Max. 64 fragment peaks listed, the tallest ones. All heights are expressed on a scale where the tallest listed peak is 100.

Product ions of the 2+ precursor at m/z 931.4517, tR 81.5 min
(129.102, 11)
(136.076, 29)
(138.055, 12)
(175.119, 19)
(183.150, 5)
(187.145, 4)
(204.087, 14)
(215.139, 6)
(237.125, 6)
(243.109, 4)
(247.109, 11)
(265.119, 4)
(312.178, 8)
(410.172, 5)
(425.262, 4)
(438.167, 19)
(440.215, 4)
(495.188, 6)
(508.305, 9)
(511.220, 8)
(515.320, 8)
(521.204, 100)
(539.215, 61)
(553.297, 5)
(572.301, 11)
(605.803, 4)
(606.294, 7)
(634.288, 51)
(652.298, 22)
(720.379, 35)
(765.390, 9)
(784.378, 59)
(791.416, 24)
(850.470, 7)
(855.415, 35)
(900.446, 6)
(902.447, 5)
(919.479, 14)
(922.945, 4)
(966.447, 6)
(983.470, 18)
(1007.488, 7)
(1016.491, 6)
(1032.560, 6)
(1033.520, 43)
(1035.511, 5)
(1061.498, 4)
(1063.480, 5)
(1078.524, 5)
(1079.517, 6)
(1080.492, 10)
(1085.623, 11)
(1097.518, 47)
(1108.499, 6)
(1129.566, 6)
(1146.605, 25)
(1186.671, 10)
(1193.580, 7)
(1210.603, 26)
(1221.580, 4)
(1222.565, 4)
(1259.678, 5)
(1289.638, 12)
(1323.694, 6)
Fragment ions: 136.076 -> immonium Y, 175.119 -> y1, 187.145 -> internal TL-CO, 215.139 -> internal TL, 237.125 -> internal YT-CO, 243.109 -> internal NQ, 247.109 -> a2, 265.119 -> internal YT, 312.178 -> y2, 410.172 -> a3, 425.262 -> y3, 438.167 -> b3, 511.220 -> a4, 521.204 -> b4-H2O, 539.215 -> b4, 572.301 -> y4, 605.803 -> y10++, 634.288 -> b5-H2O, 652.298 -> b5, 720.379 -> y6-CH4SO, 765.390 -> b6, 784.378 -> y6, 791.416 -> y7-CH4SO, 855.415 -> y7, 919.479 -> y8-CH4SO, 922.945 -> precursor-NH3++, 966.447 -> y8-NH3, 983.470 -> y8, 1007.488 -> b8, 1033.520 -> y9-CH4SO, 1061.498 -> b9-NH3, 1078.524 -> b9, 1079.517 -> y9-H2O, 1080.492 -> y9-NH3, 1097.518 -> y9, 1146.605 -> y10-CH4SO, 1193.580 -> y10-NH3, 1210.603 -> y10, 1323.694 -> y11
Sequences that fit:
#1 [Gln->pyro-Glu]-QYYTLLNQAPDM[Oxidation]LHR (0.99)
Formula: C83H124N22O25S; Monoisotopic mass: 1860.8829 Da; Precursor mass error: +3.2 ppm; Share of listed intensity explained: 81%; Cleavages seen: 11 of 14; Source protein: Ras GTPase-activating protein-binding protein 1 (G3BP1, Q13283); Measured neutral mass: 1860.889 Da

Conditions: Sample: Homo sapiens. The study examines how H3.3K27M oncohistones drive CREB5/ID1 expression to sustain stem-like states in diffuse intrinsic pontine glioma (DIPG) cells, and how CREB5 works with the chromatin remodeler BRG1. This dataset is an anti-Flag immunoprecipitation mass spectrometry experiment in DIPG cells, comparing a Flag-tagged bait with an empty vector control. Digest: trypsin. The fragmentation method was HCD, and the measurements were made on Q Exactive HF.